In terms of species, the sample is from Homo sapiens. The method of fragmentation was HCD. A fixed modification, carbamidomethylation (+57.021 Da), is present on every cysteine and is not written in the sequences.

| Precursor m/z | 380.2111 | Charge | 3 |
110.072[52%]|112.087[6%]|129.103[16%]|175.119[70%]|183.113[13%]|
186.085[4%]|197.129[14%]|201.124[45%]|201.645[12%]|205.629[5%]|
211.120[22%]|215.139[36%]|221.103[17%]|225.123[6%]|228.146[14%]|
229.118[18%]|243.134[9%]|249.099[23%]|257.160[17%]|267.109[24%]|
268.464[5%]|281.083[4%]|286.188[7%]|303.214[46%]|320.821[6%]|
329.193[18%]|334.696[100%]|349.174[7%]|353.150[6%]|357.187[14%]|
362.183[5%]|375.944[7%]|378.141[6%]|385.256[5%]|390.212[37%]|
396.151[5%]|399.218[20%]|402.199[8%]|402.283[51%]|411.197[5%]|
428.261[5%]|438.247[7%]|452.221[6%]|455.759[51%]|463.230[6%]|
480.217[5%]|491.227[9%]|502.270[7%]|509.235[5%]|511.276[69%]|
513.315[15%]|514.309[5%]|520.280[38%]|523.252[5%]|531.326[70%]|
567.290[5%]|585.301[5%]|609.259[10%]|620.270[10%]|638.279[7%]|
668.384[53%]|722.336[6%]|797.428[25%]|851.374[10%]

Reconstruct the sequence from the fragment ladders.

Converting the precursor at m/z 380.2111 (3+) to neutral mass gives 1137.611 Da.

The y series goes from the C-terminus, and its starting value is water plus a proton (19.018):
y1 175.119: +156.101 = R
y2 303.214: +128.095 = K
y3 402.283: +99.069 = V
y4 531.326: +129.043 = E
y5 668.384: +137.058 = H
y6 797.428: +129.044 = E
Last y ion to MH+: 341.19 = a gap, not read here

From these steps alone: {341.19}EHEVKR.

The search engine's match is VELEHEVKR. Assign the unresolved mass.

341.19 = VEL (calculated 341.195)
Peptide mass: 1137.614 Da (calculated).

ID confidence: 99%
Ion assignments: 110.072 (H immonium); 112.087 (R-NH3 immonium); 175.119 (y1); 201.124 (a2); 201.645 (y3(2+)); 215.139 (internal EL-CO); 225.123 (internal EL-H2O); 229.118 (b2); 243.134 (internal EL); 249.099 (internal EH-H2O); 257.160 (y4-H2O(2+)); 267.109 (internal EH); 286.188 (y2-NH3); 303.214 (y2); 334.696 (y5(2+)); 378.141 (internal EHE-H2O); 385.256 (y3-NH3); 390.212 (y6-H2O(2+)); 396.151 (internal EHE); 399.218 (y6(2+)); 402.283 (y3); 455.759 (y7(2+)); 509.235 (internal ELEH); 511.276 (y8-H2O(2+)); 513.315 (y4-H2O); 520.280 (y8(2+)); 531.326 (y4); 668.384 (y5); 797.428 (y6)